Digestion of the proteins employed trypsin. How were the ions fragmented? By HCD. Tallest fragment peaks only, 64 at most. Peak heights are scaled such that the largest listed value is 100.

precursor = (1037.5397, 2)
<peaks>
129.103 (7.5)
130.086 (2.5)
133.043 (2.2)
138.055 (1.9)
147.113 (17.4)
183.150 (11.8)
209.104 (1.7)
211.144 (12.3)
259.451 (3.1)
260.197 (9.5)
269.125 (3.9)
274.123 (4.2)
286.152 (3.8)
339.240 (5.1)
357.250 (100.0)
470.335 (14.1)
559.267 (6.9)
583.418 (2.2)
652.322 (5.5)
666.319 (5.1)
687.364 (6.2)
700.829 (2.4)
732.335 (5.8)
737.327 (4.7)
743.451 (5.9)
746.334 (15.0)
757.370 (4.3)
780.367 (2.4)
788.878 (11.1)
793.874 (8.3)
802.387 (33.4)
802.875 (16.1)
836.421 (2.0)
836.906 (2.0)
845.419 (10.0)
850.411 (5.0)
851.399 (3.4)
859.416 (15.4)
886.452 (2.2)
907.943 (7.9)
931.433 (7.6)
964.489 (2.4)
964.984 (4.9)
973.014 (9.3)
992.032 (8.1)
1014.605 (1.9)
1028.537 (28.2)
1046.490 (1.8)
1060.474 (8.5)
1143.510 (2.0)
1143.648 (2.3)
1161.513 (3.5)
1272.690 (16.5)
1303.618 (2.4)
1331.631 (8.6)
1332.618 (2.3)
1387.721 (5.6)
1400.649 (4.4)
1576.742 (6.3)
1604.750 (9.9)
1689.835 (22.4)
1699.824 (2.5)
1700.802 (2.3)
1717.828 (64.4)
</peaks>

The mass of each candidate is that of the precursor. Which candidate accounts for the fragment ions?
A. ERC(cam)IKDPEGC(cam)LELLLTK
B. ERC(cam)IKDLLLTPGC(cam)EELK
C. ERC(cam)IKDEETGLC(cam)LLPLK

Best fit: C

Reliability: near certain
Assignments:
- y1, 147.113
- y2, 260.197
- y3, 357.250
- y4, 470.335
- y5, 583.418
- y6, 743.451
- y9, 1014.605
- y10, 1143.648
- y11, 1272.690
- y12, 1387.721
- y16++, 973.014
- b2, 286.152
- b4, 559.267
- b5, 687.364
- b6, 802.387
- b7, 931.433
- b8, 1060.474
- b9, 1161.513
- b11, 1331.631
- b11++, 666.319
- b12++, 746.334
- b13, 1604.750
- b13++, 802.875
- b14, 1717.828
- b14++, 859.416
- b15++, 907.943
- b16++, 964.489
- y1-H2O, 129.103
- y1-NH3, 130.086
- y3-H2O, 339.240
- y15-NH3++, 886.452
- b2-NH3, 269.125
- b9-H2O, 1143.510
- b12-H2O++, 737.327
- b13-H2O++, 793.874
- b14-H2O, 1699.824
- b14-NH3, 1700.802
- b14-H2O++, 850.411
- a13, 1576.742
- a14, 1689.835
- prec-H2O++, 1028.537
- internal-LP-CO, 183.150
- internal-LP, 211.144
- internal-C(cam)I, 274.123
- imm C(cam), 133.043
- b16++ iso1, 964.984